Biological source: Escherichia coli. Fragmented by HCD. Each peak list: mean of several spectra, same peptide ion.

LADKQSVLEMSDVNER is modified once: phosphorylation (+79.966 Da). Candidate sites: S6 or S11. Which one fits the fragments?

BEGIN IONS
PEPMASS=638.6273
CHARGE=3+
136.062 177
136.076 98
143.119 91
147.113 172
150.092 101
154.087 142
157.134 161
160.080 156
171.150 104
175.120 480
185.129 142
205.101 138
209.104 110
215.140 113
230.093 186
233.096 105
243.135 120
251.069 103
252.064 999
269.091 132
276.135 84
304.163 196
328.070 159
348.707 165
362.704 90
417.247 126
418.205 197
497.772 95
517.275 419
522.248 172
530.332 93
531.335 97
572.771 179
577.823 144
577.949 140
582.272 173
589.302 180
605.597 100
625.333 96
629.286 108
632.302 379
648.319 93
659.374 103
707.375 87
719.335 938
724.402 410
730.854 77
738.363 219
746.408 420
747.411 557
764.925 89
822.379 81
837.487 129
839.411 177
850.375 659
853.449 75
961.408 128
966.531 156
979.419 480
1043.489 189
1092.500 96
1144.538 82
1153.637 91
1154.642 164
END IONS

Looking at y6 at 719.335, y7 at 850.375 and y8 at 979.419, the match is with S6, not with S11. S6 bears the modification, and the peptide is LADKQS(ph)VLEMSDVNER.

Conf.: 0.99
Assignments:
  175.120 y1
  304.163 y2
  418.205 y3
  517.275 y4
  632.302 y5
  719.335 y6
  850.375 y7
  979.419 y8
  1092.500 y9
  185.129 b2
  822.379 b7
  961.408 y8-H2O
  625.333 b6-H3PO4
  724.402 b7-H3PO4
  362.704 b7-H3PO4^2+
  837.487 b8-H3PO4
  966.531 b9-H3PO4
  157.134 a2
  215.140 internal LE-CO
  243.135 internal LE